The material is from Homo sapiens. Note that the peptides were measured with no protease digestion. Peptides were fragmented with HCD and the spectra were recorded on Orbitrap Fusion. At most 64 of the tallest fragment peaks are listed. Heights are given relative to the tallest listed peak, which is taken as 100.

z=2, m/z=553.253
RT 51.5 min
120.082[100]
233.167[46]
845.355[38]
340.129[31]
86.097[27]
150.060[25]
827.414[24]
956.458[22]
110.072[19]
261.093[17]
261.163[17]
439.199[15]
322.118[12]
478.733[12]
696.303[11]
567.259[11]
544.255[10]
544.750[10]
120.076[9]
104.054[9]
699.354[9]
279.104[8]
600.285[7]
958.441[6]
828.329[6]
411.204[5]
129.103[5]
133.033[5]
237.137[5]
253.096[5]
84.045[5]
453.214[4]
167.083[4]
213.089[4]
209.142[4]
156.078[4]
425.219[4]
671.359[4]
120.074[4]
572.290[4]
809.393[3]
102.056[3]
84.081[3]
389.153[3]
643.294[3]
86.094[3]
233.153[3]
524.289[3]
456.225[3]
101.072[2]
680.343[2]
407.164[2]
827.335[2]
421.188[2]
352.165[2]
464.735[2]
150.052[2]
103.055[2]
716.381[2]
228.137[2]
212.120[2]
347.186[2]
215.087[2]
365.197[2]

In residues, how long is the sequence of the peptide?
9 residues in total.

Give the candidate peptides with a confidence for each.
FLSDHVQEM - 99%

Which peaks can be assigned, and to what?
  84.045 immonium E-H2O
  86.097 immonium L/I
  101.072 immonium Q
  102.056 immonium E
  104.054 immonium M
  110.072 immonium H
  120.082 immonium F
  150.060 y1
  209.142 internal HV-CO
  228.137 internal VQ
  233.167 a2
  237.137 internal HV
  253.096 internal DH
  261.093 y2-H2O
  261.163 b2
  279.104 y2
  322.118 internal SDH-H2O
  340.129 internal SDH
  352.165 internal DHV
  365.197 internal HVQ
  389.153 y3-H2O
  407.164 y3
  439.199 internal SDHV
  453.214 internal LSDH
  478.733 b8^2
  544.255 prec-H2O^2
  544.750 prec-NH3^2
  572.290 a5
  600.285 b5
  643.294 y5
  671.359 a6
  699.354 b6
  827.414 b7
  828.329 y7-NH3
  845.355 y7
  956.458 b8
  958.441 y8